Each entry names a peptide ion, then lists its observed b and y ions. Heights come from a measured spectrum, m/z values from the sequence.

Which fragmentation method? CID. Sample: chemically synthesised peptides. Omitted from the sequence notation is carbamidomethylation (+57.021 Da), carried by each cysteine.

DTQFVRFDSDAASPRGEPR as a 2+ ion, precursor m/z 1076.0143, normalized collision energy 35
[401.214, 1] (y3)
[458.236, 4] (y4)
[492.209, 1] (b4)
[528.265, 1] (y10(2+))
[591.277, 1] (b5)
[614.337, 1] (y5)
[629.295, 1] (y12(2+))
[702.829, 1] (y13(2+))
[711.390, 2] (y6)
[747.378, 3] (b6)
[798.422, 3] (y7)
[830.414, 1] (y15(2+))
[847.400, 1] (b15(2+))
[869.459, 2] (y8)
[875.911, 1] (b16(2+))
[894.447, 8] (b7)
[903.948, 1] (y16(2+))
[940.432, 69] (b17(2+))
[940.496, 69] (y9)
[967.977, 2] (y17(2+))
[988.958, 18] (b18(2+))
[1009.474, 100] (b8)
[1018.501, 75] (y18(2+))
[1055.523, 8] (y10)
[1096.506, 8] (b9)
[1142.555, 27] (y11)
[1211.533, 43] (b10)
[1257.582, 1] (y12)
[1282.570, 1] (b11)
[1353.607, 2] (b12)
[1404.650, 1] (y13)
[1440.639, 1] (b13)
[1537.692, 1] (b14)
[1693.793, 1] (b15)
[1750.814, 2] (b16)
[1879.857, 5] (b17)
[1976.910, 1] (b18)

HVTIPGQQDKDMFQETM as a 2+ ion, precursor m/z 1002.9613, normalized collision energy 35
[338.182, 1] (b3)
[380.149, 1] (y3)
[431.233, 1] (b8(2+))
[451.266, 4] (b4)
[488.746, 1] (b9(2+))
[508.207, 1] (y4)
[515.223, 1] (y8(2+))
[548.319, 1] (b5)
[605.341, 1] (b6)
[610.307, 3] (b11(2+))
[655.276, 1] (y5)
[729.305, 1] (y12(2+))
[733.399, 100] (b7)
[749.361, 1] (b13(2+))
[777.832, 1] (y13(2+))
[786.316, 1] (y6)
[813.391, 2] (b14(2+))
[834.374, 1] (y14(2+))
[861.458, 1] (b8)
[877.912, 4] (b15(2+))
[884.898, 1] (y15(2+))
[901.343, 1] (y7)
[928.436, 5] (b16(2+))
[976.485, 4] (b9)
[1029.438, 2] (y8)
[1104.580, 1] (b10)
[1144.465, 1] (y9)
[1219.607, 2] (b11)
[1272.524, 1] (y10)
[1350.647, 1] (b12)
[1400.582, 1] (y11)
[1457.604, 1] (y12)
[1497.715, 3] (b13)
[1554.656, 15] (y13)
[1667.740, 1] (y14)
[1754.817, 1] (b15)
[1768.788, 3] (y15)

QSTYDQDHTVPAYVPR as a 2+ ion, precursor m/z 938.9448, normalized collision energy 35
[272.172, 3] (y2)
[317.146, 1] (b3)
[371.240, 4] (y3)
[488.194, 1] (b8(2+))
[520.288, 1] (y9(2+))
[534.303, 2] (y4)
[595.236, 1] (b5)
[605.341, 1] (y5)
[641.831, 8] (y11(2+))
[672.297, 1] (b12(2+))
[699.344, 3] (y12(2+))
[702.393, 100] (y6)
[723.294, 1] (b6)
[753.828, 1] (b13(2+))
[780.876, 3] (y13(2+))
[801.462, 12] (y7)
[803.363, 2] (b14(2+))
[831.400, 5] (y14(2+))
[838.321, 3] (b7)
[874.916, 4] (y15(2+))
[902.509, 11] (y8)
[975.380, 3] (b8)
[1039.568, 13] (y9)
[1076.428, 3] (b9)
[1154.595, 4] (y10)
[1175.496, 19] (b10)
[1272.549, 1] (b11)
[1282.654, 6] (y11)
[1397.681, 1] (y12)
[1506.650, 1] (b13)
[1560.744, 1] (y13)
[1605.718, 2] (b14)
[1702.771, 1] (b15)

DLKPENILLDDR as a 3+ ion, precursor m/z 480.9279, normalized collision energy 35
[175.119, 1] (y1)
[179.110, 1] (b3(2+))
[203.090, 1] (y3(2+))
[229.118, 2] (b2)
[259.632, 5] (y4(2+))
[290.146, 4] (y2)
[292.158, 1] (b5(2+))
[316.174, 20] (y5(2+))
[349.179, 2] (b6(2+))
[357.213, 5] (b3)
[372.716, 2] (y6(2+))
[405.721, 59] (b7(2+))
[429.738, 1] (y7(2+))
[454.266, 3] (b4)
[494.259, 1] (y8(2+))
[518.257, 100] (y4)
[518.805, 100] (b9(2+))
[576.319, 3] (b10(2+))
[583.309, 1] (b5)
[606.833, 13] (y10(2+))
[631.341, 40] (y5)
[663.375, 1] (y11(2+))
[697.352, 22] (b6)
[744.425, 1] (y6)
[810.436, 40] (b7)
[923.520, 6] (b8)